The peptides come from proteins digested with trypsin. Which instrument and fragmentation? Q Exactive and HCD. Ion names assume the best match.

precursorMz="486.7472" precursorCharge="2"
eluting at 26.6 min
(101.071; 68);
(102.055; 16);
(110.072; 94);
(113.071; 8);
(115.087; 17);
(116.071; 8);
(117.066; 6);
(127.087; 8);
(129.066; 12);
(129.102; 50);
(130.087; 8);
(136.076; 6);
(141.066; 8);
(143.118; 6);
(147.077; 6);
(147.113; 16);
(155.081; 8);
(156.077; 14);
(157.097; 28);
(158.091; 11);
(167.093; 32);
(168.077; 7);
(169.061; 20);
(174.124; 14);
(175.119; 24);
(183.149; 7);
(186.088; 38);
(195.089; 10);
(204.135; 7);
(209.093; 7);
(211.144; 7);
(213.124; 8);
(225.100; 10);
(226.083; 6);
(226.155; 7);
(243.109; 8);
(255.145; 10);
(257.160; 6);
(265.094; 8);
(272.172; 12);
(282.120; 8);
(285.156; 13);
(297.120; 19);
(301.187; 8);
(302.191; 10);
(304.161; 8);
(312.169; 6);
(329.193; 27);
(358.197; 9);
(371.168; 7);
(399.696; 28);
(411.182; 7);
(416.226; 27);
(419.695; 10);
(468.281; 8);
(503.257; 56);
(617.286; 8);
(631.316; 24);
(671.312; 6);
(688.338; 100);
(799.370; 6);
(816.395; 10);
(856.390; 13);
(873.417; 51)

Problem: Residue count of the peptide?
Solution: Its length is 10 residues.

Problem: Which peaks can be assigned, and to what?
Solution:
ion	m/z
y1 +R	175.119
y2 +P	272.172
y3 +G	329.193
y4 +S	416.226
y5 +S	503.257
y6 +Q	631.316
y7 +G	688.338
y8 +Q	816.395
y9 +G	873.417
b2 +VG	157.097
b3 +Q	285.156
y1-NH3	158.091
y2-NH3	255.145
y3-NH3	312.169
y7-NH3	671.312
y8-NH3	799.370
y8-H2O++	399.696
y9-NH3	856.390
a2	129.102
a3	257.160
int(GP-CO)	127.087
int(GP)	155.081
int(GQ)	186.088
int(GQG)	243.109
int(GQGQ)	371.168
imm(Q)	101.071

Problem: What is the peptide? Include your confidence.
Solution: {"VGQGQSSGPR": 0.99}

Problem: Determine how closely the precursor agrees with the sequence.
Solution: Calculation gives m/z 486.7465, hence an error of +1.4 ppm.

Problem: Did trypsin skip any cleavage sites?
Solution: Zero.

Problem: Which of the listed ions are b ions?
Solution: b2 and b3.

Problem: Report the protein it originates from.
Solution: Filaggrin (FLG, P20930), residues 603 to 612.